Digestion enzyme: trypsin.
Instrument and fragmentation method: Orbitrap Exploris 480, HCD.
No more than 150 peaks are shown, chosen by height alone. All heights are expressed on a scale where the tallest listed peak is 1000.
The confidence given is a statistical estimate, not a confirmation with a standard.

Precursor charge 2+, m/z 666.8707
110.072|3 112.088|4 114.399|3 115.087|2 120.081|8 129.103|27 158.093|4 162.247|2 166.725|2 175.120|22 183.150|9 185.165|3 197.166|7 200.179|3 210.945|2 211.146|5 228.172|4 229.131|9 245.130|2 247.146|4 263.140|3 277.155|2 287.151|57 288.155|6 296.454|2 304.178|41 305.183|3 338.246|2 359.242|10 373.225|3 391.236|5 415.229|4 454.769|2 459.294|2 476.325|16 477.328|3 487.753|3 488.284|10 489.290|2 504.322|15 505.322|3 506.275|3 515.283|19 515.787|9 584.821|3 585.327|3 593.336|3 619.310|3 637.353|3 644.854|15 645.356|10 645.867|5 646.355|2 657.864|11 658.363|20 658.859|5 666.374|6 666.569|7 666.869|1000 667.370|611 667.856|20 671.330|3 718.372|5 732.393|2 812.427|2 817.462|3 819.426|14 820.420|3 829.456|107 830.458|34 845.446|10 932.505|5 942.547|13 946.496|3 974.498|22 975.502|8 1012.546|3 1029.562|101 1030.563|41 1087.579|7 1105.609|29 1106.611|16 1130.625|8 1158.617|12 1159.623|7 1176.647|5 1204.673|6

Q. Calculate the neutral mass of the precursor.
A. 1331.727 Da, from (m/z − 1.00728) × 2.

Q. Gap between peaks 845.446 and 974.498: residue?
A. The difference is 129.052, which corresponds to glutamate (E), residue mass 129.043.

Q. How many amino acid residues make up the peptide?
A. Number of residues: 11.

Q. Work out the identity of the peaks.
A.
- y1 +R, 175.12
- y3 +IA, 359.24
- y4 +E, 488.28
- y6 +TE, 718.37
- y7 +T, 819.43
- y8 +L, 932.51
- y9 +P, 1029.56
- y9^2, 515.28
- y10^2 +R, 593.34
- b2 +FR, 304.18
- b7, 845.45
- b8 +E, 974.50
- b8^2, 487.75
- b9 +I, 1087.58
- b10 +A, 1158.62
- y1-17, 158.09
- y2-17, 229.13
- y9-17, 1012.55
- y9-18^2, 506.28
- y10-17^2, 584.82
- b2-17, 287.15
- a7, 817.46
- a8, 946.50
- a10, 1130.63
- precursor-18^2, 657.86
- precursor-17^2, 658.36
- precursor^2, 666.87
- int(PL-28), 183.15
- int(PL), 211.15
- int(PLTTEE), 671.33
- imm(R-17), 112.09
- imm(F), 120.08
- b2-17 M+1, 288.16
- b2 M+1, 305.18
- y4 M+1, 489.29
- y9^2 M+1, 515.79
- y10-17^2 M+1, 585.33
- precursor-17^2 M+1, 658.86
- precursor^2 M+1, 667.37
- b8 M+1, 975.50
- y9 M+1, 1030.56
- b10 M+1, 1159.62

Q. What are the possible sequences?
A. FRPLTTEEIAR (0.99)
Probable co-eluting peptide: KVYIPLASTANR, charge 2, m/z 666.89; its peaks: b2 228.17, b3 391.24, b4 504.32, y8 829.46, y10 1105.61, y11 1204.67